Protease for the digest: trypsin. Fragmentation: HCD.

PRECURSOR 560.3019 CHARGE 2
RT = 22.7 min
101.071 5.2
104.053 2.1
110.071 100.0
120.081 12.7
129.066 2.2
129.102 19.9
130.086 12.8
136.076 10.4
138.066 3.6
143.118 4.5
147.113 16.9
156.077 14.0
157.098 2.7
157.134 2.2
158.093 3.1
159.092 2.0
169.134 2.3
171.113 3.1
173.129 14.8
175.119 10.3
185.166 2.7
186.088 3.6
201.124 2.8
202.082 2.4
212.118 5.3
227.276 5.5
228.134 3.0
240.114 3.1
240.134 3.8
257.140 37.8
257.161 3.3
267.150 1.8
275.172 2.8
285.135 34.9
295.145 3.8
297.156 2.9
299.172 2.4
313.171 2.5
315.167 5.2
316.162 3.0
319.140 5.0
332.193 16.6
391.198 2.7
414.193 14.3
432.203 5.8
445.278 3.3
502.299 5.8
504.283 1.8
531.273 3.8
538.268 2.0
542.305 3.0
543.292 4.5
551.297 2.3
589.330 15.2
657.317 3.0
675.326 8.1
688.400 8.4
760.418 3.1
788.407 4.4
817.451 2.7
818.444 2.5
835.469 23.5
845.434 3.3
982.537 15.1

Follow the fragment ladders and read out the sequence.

The neutral mass is 1118.589 Da for the 2+ precursor at m/z 560.3019.

y ladder from the C-terminus, baseline water + proton = 19.018:
y1 147.113: +128.095 = K
y2 275.172: +128.059 = Q
y3 332.193: +57.021 = G
y4 445.278: +113.085 = L/I
y5 502.299: +57.021 = G
y6 589.330: +87.031 = S
y7 688.400: +99.070 = V
y8 835.469: +147.069 = F
y9 982.537: +147.068 = F
Subtract the last y ion from the whole peptide (MH+): 137.06 = H

The b-ion series, read from the N-terminus, with a start of 1.007 (one proton):
b2 285.135: +284.128 = tentatively F + H, order unknown
b3 432.203: +147.068 = F
b4 531.273: +99.070 = V
b6 675.326: +144.053 = tentatively G + S, order unknown
b7 788.407: +113.081 = L/I
b8 845.434: +57.027 = G
Whole peptide (MH+, less water) minus the last b ion: 256.15 = tentatively K + Q, order unknown

The spectrum matches HFFVSGIGQK, whose calculated mass is 1118.587 Da. Note that the steps do not separate L from I.

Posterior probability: 99%
Peak assignments:
- H immonium, 110.071
- a2, 257.140
- b2, 285.135
- y8, 835.469
- y1-H2O, 129.102
- y1, 147.113
- y3, 332.193
- y6, 589.330
- y9, 982.537
- b3-H2O, 414.193
- y1-NH3, 130.086
- F immonium, 120.081
- y7, 688.400
- b6, 675.326
- b3, 432.203
- y5, 502.299
- Q immonium, 101.071
- y3-NH3, 315.167
- GI-CO internal, 143.118
- b7, 788.407
- FF internal, 295.145
- b4, 531.273
- GQ internal, 186.088
- y4, 445.278
- y2-H2O, 257.161
- b8, 845.434
- GQ-CO internal, 158.093
- GI internal, 171.113
- a7, 760.418
- GIG internal, 228.134
- b6-H2O, 657.317
- y2, 275.172
- FVSG internal, 391.198
- y8-H2O, 817.451
- y8-NH3, 818.444
- IGQ internal, 299.172
- precursor-H2O^2+, 551.297
- FF-CO internal, 267.150